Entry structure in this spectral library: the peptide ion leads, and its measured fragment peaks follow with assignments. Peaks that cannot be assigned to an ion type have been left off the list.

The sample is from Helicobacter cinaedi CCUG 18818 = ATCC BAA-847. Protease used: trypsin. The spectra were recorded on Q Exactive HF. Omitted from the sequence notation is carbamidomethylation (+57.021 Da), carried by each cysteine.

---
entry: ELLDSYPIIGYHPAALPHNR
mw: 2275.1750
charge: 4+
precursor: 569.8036
data:
  - [110.072, 26, "imm. H"]
  - [136.076, 67, "imm. Y"]
  - [183.149, 37, "PI-28 internal"]
  - [201.124, 9, "LD-28 internal"]
  - [203.066, 8, "DS internal"]
  - [211.144, 21, "PI internal"]
  - [215.139, 59, "a2"]
  - [229.118, 19, "LD internal"]
  - [240.134, 7, "PAA internal"]
  - [243.134, 23, "b2"]
  - [298.140, 9, "LDS-18 internal"]
  - [316.151, 10, "LDS internal"]
  - [358.151, 10, "GYH internal"]
  - [438.246, 11, "y8^2"]
  - [471.238, 11, "b4"]
  - [506.775, 7, "y9^2"]
  - [519.289, 10, "y14^3"]
  - [523.275, 36, "y4"]
  - [616.820, 9, "y11^2"]
  - [636.357, 8, "y5"]
  - [673.361, 35, "y12^2"]
  - [681.376, 15, "PIIGYH internal"]
  - [707.398, 12, "y6"]
  - [729.899, 12, "y13^2"]
  - [778.429, 39, "y7"]
  - [875.485, 100, "y8"]
  - [1012.540, 14, "y9"]
Match probability: 0.99

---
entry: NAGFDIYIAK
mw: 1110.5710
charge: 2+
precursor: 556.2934
data:
  - [120.081, 37, "imm. F"]
  - [129.102, 30, "y1-18"]
  - [136.076, 23, "imm. Y"]
  - [147.113, 26, "y1"]
  - [158.093, 100, "a2"]
  - [169.060, 16, "b2-17"]
  - [186.087, 64, "b2"]
  - [218.150, 42, "y2"]
  - [320.124, 25, "GFD internal"]
  - [331.234, 37, "y3"]
  - [376.186, 18, "FDI internal"]
  - [392.182, 18, "DIY internal"]
  - [433.210, 16, "GFDI internal"]
  - [494.299, 32, "y4"]
  - [607.384, 24, "y5"]
  - [722.408, 28, "y6"]
  - [926.497, 43, "y8"]
Match probability: 0.99

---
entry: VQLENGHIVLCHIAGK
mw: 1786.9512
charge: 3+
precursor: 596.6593
data:
  - [110.072, 63, "imm. H"]
  - [129.102, 100, "y1-18"]
  - [147.113, 29, "y1"]
  - [204.135, 24, "y2"]
  - [211.108, 43, "b2-17"]
  - [228.134, 74, "b2"]
  - [275.172, 58, "y3"]
  - [388.254, 18, "y4"]
  - [623.329, 15, "b11-18^2"]
  - [685.348, 24, "y6"]
  - [692.341, 27, "b12-17^2"]
  - [780.921, 36, "y14^2"]
  - [798.429, 32, "y7"]
  - [836.433, 28, "y15-17^2"]
  - [897.496, 47, "y8"]
  - [1010.585, 28, "y9"]
Match probability: 0.99

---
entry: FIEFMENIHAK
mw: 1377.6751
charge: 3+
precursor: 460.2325
data:
  - [102.055, 9, "imm. E"]
  - [104.053, 10, "imm. M"]
  - [110.071, 11, "imm. H"]
  - [120.081, 100, "imm. F"]
  - [129.102, 18, "y1-18"]
  - [147.113, 13, "y1"]
  - [209.104, 10, "HA internal"]
  - [215.139, 10, "IE-28 internal"]
  - [218.150, 10, "y2"]
  - [233.165, 55, "a2"]
  - [243.134, 12, "IE internal"]
  - [261.160, 9, "b2"]
  - [355.208, 20, "y3"]
  - [582.342, 13, "y5"]
  - [711.380, 19, "y6"]
  - [842.415, 13, "y7"]
Match probability: 0.99